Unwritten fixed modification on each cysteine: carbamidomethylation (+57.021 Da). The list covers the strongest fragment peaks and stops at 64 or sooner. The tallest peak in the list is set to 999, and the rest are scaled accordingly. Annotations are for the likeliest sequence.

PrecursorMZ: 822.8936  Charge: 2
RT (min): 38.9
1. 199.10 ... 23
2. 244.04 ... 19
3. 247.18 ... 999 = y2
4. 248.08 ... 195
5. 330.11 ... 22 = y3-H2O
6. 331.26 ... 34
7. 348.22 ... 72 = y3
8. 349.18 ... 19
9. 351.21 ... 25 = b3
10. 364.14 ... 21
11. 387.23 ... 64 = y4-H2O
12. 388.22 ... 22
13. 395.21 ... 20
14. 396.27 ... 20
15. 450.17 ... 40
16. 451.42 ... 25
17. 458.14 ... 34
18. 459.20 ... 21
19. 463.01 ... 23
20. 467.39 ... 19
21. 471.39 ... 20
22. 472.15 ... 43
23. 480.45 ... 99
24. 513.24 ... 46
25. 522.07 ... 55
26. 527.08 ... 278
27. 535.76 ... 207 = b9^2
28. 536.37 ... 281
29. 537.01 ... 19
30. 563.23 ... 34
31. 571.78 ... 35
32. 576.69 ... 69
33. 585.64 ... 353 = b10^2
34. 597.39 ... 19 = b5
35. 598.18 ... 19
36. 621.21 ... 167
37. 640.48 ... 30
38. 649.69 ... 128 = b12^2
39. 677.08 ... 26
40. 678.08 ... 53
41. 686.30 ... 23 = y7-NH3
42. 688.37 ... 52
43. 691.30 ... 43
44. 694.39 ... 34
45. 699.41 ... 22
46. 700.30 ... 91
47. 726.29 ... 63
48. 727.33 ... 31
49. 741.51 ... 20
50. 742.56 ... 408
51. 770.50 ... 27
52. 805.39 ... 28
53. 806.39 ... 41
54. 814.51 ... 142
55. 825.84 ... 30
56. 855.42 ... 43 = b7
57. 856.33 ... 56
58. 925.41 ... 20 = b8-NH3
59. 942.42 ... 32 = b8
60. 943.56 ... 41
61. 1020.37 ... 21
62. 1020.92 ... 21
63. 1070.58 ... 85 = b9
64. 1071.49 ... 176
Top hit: RGHVFEESQVAGTPM
Estimated confidence: firm
Chemical formula: C70H109N21O23S
Theoretical neutral mass: 1643.7726 Da
Precursor mass error: +0.0 ppm
Explained intensity: 40%
Backbone bonds with an ion: 8 of 14
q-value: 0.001
Observed mass: 1643.773 Da
Specificity: one end was not made by the enzyme
Residues whose order the peaks leave open: R1-H3, V4-F5, A11-G12, P14-M15

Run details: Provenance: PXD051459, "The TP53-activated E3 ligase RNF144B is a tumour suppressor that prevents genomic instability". Sample from Mus musculus. Sample conditions: material: oncogene-expressing (E1A, HRas G12V) mouse embryonic fibroblasts; genotype: control shRNA (Renilla); medium: DMEM with 10% FBS. The protease here was trypsin. Precursors were fragmented using HCD; instrument: Orbitrap Eclipse. The fragment scans are low resolution (about ±0.5 m/z).